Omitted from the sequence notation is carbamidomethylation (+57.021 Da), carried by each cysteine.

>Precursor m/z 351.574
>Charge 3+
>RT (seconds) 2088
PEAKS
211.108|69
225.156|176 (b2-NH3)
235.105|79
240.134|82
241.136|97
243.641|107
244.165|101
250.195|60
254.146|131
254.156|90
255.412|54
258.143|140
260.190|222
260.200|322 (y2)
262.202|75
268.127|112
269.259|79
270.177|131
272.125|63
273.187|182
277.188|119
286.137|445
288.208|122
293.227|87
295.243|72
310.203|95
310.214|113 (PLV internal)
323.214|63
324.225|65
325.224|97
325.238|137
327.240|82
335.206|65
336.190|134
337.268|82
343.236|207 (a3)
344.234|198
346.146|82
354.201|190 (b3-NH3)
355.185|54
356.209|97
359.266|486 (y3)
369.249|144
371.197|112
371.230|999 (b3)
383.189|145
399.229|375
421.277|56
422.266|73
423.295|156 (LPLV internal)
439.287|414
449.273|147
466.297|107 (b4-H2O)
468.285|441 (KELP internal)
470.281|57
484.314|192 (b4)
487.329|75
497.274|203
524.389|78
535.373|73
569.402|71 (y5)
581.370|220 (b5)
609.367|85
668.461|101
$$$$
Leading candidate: LKELPLVIK [90%]
PTMs: none | Molecular formula: C51H93N11O12 | Share of listed intensity explained: 38% | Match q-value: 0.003 | Protein: Translation initiation factor IF-2 (infB, Q9AC25) | Order taken from the database: L1-E3, I8-K9

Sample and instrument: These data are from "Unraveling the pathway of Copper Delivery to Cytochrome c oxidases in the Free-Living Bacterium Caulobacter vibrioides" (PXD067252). This sample is of Caulobacter vibrioides NA1000 origin. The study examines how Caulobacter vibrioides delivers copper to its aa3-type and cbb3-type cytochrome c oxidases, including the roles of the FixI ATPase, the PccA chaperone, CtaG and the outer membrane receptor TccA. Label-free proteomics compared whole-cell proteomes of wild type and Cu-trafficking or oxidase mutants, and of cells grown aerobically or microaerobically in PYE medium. Sample conditions: strain: NA1000; material: whole cells. Digestion was done with trypsin. Recorded on timsTOF Pro.